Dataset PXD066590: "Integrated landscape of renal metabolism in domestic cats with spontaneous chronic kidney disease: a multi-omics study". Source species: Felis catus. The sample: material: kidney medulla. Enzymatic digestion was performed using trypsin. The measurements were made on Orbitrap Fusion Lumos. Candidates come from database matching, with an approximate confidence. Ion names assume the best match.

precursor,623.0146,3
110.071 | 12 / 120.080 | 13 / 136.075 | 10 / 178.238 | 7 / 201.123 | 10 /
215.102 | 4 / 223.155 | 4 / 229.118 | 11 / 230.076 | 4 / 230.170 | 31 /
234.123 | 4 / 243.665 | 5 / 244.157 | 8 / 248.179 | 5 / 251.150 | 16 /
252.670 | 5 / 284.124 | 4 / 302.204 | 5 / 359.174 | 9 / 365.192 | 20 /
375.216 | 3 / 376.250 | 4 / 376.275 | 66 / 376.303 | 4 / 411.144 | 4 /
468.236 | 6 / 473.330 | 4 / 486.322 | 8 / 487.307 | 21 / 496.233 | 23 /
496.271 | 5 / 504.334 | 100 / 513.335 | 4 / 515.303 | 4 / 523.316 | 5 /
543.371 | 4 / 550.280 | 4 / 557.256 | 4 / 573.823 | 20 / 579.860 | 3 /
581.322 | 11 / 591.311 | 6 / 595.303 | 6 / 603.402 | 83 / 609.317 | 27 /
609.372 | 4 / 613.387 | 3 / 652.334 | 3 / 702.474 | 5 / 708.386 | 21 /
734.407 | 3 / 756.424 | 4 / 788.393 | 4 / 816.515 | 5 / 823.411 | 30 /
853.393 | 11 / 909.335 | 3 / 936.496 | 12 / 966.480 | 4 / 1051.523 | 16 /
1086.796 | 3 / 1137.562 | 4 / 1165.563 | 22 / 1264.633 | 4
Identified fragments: 110.071 (H immonium), 201.123 (int(DL-CO)), 215.102 (int(VD)), 223.155 (a2), 229.118 (int(DL)), 230.076 (int(DN)), 230.170 (tag ion), 244.157 (y2-NH3^2), 251.150 (b2), 252.670 (y2^2), 302.204 (y3^2), 359.174 (int(NMI)), 365.192 (b3), 376.275 (y1), 468.236 (a4), 486.322 (y2-H2O), 487.307 (y2-NH3), 496.233 (b4), 504.334 (y2), 581.322 (a5), 591.311 (b5-H2O), 603.402 (y3), 609.317 (b5), 702.474 (y4), 708.386 (b6), 816.515 (y5), 823.411 (b7), 936.496 (b8), 1051.523 (b9), 1165.563 (b10), 1264.633 (b11)
What it could be:
- LHNMIVDLDNVVQK[TMT6plex] | almost certain, 99%
Elemental formula: C79[13C]4H140N21[15N]O24S | Mass error: -0.9 ppm | Matched intensity: 78% | Bond coverage: 12 of 13 | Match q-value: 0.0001 | Source protein: MICOS complex subunit MIC60 (IMMT, A0ABI7VZU1) | Precursor neutral mass: 1866.022 Da | Order not fixed by the main ion series: L1-H2